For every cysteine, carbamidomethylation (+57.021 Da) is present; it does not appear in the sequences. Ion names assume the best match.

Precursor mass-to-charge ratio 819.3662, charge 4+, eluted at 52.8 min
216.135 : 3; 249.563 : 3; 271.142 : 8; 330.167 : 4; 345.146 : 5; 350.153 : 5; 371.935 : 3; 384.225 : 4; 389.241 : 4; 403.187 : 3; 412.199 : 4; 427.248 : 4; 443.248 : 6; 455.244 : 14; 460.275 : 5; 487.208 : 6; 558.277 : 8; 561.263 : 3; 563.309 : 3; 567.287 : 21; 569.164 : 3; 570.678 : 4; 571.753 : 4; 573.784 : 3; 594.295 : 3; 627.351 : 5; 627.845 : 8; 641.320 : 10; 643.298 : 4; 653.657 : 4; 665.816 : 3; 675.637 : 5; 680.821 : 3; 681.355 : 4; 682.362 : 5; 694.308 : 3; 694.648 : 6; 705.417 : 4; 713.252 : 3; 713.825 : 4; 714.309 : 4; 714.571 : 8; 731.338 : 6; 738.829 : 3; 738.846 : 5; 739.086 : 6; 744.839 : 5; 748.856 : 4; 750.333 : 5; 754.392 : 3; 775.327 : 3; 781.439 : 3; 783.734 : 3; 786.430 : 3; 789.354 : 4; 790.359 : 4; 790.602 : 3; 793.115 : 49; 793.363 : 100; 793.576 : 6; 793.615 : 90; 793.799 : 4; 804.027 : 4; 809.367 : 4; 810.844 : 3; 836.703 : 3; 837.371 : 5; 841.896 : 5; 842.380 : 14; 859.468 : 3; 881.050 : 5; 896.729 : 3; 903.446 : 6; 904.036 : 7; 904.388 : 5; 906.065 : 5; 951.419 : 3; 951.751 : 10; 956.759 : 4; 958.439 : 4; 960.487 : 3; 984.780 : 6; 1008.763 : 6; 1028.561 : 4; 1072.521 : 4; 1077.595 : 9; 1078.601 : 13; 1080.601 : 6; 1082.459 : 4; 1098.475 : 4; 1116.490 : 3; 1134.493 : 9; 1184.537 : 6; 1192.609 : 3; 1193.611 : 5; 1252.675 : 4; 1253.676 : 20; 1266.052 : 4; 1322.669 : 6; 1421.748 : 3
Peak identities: -
Candidates: no confident match

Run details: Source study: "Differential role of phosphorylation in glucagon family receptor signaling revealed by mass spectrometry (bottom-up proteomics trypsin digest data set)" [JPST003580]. Sample origin: Homo sapiens. Sample conditions: strain: FreeStyle 293-F; material: cells; treatment: vehicle (DMSO); time: 10 min. Cleaved with trypsin.